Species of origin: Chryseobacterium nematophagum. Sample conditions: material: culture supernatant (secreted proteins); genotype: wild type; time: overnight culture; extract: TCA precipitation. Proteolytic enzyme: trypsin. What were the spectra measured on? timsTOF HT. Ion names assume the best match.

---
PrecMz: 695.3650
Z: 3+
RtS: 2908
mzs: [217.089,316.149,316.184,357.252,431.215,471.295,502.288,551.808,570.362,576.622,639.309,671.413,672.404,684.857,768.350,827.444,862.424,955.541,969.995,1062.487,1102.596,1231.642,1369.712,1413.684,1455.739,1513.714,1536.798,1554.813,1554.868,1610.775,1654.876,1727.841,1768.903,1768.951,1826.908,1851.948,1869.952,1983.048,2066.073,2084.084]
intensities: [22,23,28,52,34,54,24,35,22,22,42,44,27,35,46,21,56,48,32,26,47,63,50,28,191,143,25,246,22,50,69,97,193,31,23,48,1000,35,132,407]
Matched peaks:
316.15,internal TDV
316.18,b3
357.25,y3
431.22,b4
471.30,y4
551.81,y9^2
570.36,y5
671.41,y6
684.86,y11^2
827.44,y14^2
955.54,y8
1102.60,y9
1231.64,y10
1413.68,b12
1455.74,y12
1536.80,y13-H2O
1554.81,y13
1727.84,b15
1768.90,y15
1851.95,y16-H2O
1869.95,y16
1983.05,y17
2084.08,prec
Assignment: TITDVVSHEFFHTVNPLK
Chance of being right: 0.99
Calculated mass: 2083.0738 Da; Mass error: -0.3 ppm; Stretches of unproven order: F11-H12, P16-K18